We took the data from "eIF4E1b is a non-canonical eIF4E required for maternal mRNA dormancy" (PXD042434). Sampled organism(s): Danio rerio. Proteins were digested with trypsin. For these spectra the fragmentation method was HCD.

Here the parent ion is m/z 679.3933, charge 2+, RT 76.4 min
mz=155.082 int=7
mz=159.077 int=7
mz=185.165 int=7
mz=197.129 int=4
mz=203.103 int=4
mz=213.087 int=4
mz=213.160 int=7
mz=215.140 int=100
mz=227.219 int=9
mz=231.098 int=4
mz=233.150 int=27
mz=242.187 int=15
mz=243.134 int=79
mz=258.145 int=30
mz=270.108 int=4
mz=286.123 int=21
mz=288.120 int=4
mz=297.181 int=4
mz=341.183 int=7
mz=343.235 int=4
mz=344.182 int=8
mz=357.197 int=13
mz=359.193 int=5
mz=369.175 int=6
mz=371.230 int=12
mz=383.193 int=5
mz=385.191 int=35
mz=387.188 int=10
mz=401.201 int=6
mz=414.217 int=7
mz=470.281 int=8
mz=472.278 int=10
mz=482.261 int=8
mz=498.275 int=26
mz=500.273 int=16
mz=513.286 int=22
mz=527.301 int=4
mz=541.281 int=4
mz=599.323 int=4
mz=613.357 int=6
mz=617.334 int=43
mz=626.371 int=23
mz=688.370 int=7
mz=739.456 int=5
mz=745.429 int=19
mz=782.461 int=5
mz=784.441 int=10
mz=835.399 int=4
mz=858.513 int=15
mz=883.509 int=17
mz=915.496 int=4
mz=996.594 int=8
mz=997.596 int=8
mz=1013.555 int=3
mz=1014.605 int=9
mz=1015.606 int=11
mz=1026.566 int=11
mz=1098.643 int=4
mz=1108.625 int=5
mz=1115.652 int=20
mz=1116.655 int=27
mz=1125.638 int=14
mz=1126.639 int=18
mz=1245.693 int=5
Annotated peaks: 233.150: y2; 617.334: y6; 745.429: y7; 858.513: y8; 1014.605: y10; 1115.652: y11; 243.134: b2; 344.182: b3; 401.201: b4; 500.273: b5; 613.357: b6; 371.230: b7++; 1026.566: b10; 1125.638: b11; 599.323: y6-H2O; 996.594: y10-H2O; 383.193: b4-H2O; 482.261: b5-H2O; 215.140: a2; 472.278: a5; 155.082: internal-PG; 159.077: internal-TG; 185.165: internal-VL-CO; 203.103: internal-ET-CO; 213.087: internal-ET-H2O; 213.160: internal-VL; 231.098: internal-ET; 242.187: internal-LK; 258.145: internal-TGV; 270.108: internal-ETG-H2O; 286.123: internal-PGM; 288.120: internal-ETG; 385.191: internal-PGMV; 387.188: internal-ETGV; 414.217: internal-KPGM; 498.275: internal-PGMVL; 997.596: y10-H2O isotope; 1015.606: y10 isotope; 1116.655: y11 isotope; 1126.639: b11 isotope
ID: IETGVLKPGMVLT
Reliability: firm, 99%
Molecular formula: C61H108N14O18S
Calculated mass: 1356.7687 Da
Explained intensity: 79%
Backbone bonds with an ion: 8 of 12
Measured neutral mass: 1356.772 Da